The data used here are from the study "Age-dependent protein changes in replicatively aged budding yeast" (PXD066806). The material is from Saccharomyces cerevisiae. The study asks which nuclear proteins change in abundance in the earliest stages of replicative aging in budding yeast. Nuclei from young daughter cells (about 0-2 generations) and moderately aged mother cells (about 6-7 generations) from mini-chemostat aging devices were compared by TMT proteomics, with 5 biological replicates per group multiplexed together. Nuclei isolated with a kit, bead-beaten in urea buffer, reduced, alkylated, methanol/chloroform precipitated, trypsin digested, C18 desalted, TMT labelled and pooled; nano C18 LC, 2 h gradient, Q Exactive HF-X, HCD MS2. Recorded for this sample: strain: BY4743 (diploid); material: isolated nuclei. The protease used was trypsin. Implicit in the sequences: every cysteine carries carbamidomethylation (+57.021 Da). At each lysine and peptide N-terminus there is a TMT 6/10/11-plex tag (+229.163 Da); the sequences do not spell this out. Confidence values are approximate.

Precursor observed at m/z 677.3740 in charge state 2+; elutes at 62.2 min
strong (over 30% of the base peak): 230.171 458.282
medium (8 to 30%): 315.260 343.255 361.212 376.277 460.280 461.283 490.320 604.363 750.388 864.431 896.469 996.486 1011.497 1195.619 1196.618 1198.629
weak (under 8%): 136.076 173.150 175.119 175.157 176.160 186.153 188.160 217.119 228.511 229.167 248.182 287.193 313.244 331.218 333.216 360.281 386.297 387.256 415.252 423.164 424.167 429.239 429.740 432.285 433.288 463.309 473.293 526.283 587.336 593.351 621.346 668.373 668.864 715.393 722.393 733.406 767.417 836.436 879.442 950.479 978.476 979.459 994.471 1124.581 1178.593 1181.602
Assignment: IDYENNK (near certain, 99%)
Elemental formula: C54[13C]8H98N12[15N]2O19
Calculated mass: 1352.7342 Da
Mass error: -0.5 ppm
Matched intensity: 62%
Bonds covered: 6 of 6
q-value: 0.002
From protein: Glutamine--fructose-6-phosphate aminotransferase [isomerizing] (GFA1, P14742)
Protein positions: 375-381
Taxon: Saccharomyces cerevisiae
Observed mass: 1352.733 Da
Peaks accounted for:
376.277 → y1
490.320 → y2
604.363 → y3
733.406 → y4
896.469 → y5
1011.497 → y6
343.255 → b1
458.282 → b2
621.346 → b3
750.388 → b4
864.431 → b5
978.476 → b6
473.293 → y2-NH3
587.336 → y3-NH3
715.393 → y4-H2O
879.442 → y5-NH3
994.471 → y6-NH3
315.260 → a1
593.351 → a3
722.393 → a4
836.436 → a5
950.479 → a6
668.373 → parent-H2O++
668.864 → parent-NH3++
136.076 → imm(Y)
230.171 → tag ion